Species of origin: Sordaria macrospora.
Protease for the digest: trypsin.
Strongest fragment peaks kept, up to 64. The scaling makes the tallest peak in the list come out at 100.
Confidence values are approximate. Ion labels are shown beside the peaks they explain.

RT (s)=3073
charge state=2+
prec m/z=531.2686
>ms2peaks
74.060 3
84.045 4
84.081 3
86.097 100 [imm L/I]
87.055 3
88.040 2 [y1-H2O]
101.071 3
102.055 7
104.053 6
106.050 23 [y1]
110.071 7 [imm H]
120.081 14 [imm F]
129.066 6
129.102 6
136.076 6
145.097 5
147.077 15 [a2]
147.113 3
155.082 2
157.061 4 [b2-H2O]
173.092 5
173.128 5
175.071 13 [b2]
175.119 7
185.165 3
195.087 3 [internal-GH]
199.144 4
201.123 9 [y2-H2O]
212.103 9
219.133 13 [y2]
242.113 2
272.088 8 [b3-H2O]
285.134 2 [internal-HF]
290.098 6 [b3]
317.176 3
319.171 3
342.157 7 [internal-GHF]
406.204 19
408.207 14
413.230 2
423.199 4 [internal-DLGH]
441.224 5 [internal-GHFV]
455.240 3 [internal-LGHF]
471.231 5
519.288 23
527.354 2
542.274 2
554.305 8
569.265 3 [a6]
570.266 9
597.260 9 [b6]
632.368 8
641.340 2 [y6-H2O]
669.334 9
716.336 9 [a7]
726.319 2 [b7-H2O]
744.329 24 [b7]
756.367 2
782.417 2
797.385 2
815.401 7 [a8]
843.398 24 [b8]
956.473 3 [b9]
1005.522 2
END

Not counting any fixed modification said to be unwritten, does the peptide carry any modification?
Nope.

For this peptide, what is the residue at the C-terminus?
It is serine (S).

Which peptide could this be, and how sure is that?
SSDLGHFVLS
Assignment confidence: 99%

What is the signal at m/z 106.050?
mz=106.050; ion=y1; description=the last residue (S), charge 1+

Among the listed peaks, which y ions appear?
y1 and y2.

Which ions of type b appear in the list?
b2, b3, b6, b7, b8 and b9.